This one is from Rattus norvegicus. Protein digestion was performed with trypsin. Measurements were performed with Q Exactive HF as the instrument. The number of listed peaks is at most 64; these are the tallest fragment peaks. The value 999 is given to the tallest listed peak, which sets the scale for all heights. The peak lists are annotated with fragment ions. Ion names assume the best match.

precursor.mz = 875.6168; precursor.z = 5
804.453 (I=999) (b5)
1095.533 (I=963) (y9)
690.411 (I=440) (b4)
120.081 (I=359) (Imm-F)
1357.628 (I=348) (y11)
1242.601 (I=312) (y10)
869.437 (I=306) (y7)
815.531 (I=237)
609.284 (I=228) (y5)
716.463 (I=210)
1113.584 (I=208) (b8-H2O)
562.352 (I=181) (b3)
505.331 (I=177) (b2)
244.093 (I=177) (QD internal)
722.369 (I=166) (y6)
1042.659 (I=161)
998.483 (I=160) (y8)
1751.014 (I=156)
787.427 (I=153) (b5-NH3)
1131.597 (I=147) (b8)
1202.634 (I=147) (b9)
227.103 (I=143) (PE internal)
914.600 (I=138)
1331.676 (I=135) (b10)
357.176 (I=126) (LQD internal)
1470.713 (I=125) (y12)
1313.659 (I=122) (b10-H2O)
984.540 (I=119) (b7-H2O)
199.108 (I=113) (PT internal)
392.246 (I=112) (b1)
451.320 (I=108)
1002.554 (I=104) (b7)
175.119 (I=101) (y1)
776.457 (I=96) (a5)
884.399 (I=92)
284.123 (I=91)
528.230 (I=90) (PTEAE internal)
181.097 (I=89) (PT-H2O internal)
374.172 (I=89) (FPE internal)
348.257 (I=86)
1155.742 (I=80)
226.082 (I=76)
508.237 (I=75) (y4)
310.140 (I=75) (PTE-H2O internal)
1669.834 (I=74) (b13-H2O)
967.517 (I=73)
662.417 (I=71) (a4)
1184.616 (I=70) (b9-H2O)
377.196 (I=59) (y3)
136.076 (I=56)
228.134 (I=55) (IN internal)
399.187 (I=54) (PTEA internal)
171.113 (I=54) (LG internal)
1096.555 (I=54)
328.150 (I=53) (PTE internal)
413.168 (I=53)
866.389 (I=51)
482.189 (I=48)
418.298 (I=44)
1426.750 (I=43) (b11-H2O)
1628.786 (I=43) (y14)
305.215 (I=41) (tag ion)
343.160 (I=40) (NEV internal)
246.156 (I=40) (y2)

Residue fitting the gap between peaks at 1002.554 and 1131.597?
The residue mass of glutamate (E) is 129.043, which matches the gap of 129.043.

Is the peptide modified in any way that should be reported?
Yes. What should be reported: a TMTpro tag on the N-terminus.

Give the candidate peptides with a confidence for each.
{"(tmtpro)-SLGQNPTEAELQDMINEVDADGNGTIDFPEFLTMMAR": 0.99}

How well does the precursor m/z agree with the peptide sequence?
The deviation from the calculated m/z of 875.6165 is +0.3 ppm.

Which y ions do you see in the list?
y1, y2, y3, y4, y5, y6, y7, y8, y9, y10, y11, y12 and y14.

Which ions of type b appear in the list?
b1, b2, b3, b4, b5, b7, b8, b9 and b10.